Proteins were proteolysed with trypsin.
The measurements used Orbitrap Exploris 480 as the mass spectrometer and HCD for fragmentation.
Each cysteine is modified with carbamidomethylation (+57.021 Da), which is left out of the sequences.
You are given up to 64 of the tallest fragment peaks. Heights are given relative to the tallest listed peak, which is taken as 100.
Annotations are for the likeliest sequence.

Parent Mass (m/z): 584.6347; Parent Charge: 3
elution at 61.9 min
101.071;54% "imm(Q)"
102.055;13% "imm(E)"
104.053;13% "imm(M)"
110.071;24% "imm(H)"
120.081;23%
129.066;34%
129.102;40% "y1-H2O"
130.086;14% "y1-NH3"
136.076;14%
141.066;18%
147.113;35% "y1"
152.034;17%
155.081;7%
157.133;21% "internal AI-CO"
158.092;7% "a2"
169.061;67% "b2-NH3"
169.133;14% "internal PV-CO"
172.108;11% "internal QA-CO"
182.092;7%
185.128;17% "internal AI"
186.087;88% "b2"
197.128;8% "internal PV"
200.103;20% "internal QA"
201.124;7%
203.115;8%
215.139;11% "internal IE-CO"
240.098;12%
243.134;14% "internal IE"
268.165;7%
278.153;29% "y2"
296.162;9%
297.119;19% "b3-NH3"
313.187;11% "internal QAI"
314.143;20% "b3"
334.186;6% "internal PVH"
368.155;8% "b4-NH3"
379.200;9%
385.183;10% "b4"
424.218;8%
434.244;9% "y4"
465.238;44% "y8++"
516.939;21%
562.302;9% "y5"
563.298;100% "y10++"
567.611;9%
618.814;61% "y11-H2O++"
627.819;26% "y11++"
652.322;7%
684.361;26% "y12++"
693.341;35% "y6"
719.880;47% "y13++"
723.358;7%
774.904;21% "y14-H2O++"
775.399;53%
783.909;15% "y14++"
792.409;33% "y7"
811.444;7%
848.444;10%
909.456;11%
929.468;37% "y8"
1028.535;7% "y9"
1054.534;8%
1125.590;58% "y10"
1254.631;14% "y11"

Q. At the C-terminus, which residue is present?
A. K, lysine.

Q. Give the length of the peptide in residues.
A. Number of residues: 16.

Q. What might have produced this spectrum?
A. GQQAIEPVHVMQGVMK, 0.99

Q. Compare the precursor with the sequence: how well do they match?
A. Computed m/z 584.6359, giving -2.0 ppm error.

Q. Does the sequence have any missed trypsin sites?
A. It has none.

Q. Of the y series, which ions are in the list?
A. y1, y2, y4, y5, y6, y7, y8, y9, y10, y11, y12, y13 and y14.